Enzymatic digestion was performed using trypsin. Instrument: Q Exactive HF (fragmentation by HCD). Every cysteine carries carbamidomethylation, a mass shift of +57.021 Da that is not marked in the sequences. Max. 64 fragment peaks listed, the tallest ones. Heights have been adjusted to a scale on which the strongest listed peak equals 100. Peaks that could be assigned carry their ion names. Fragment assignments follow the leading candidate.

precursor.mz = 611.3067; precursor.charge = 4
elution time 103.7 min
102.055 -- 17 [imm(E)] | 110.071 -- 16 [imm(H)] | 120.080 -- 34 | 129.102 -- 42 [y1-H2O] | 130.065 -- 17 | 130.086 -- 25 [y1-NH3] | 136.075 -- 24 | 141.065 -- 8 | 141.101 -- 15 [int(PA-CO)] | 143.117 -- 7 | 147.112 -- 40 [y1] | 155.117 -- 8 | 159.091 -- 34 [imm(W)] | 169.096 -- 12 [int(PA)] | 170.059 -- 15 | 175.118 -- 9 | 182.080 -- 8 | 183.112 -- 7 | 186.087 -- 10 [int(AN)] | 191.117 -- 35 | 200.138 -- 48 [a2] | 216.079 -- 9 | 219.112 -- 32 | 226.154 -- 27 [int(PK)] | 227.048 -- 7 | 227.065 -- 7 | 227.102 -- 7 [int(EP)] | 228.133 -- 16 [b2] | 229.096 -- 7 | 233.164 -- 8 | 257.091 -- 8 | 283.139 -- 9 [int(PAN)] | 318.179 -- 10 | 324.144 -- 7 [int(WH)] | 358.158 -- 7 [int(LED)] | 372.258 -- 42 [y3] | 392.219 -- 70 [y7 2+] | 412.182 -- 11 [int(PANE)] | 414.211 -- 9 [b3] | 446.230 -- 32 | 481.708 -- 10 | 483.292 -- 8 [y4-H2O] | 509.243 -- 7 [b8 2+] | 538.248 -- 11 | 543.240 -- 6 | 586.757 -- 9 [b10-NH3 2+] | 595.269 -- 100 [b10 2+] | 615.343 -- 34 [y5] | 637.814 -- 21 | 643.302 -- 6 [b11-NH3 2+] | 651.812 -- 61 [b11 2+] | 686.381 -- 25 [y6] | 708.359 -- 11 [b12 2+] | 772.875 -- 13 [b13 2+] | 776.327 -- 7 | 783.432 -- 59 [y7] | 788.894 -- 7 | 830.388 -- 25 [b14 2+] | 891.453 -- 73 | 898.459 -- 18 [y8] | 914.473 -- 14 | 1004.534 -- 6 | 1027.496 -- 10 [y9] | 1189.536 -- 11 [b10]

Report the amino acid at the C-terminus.
It is lysine (K).

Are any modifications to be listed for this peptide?
Negative.

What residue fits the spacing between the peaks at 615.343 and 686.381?
The observed gap, 71.038, agrees with the residue mass of alanine (A), 71.037.

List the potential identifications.
NLWHLSHEGDLLEDPANEPKK - high

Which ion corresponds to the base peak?
The peak at m/z 595.269 comes from b10 2+, that is, the first 10 residues (NLWHLSHEGD), charge 2+.

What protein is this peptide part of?
Argininosuccinate synthase, chloroplastic (At4g24830, Q9SZX3, Arabidopsis thaliana), residues 274 to 294; number of other genes with the same peptide: 1.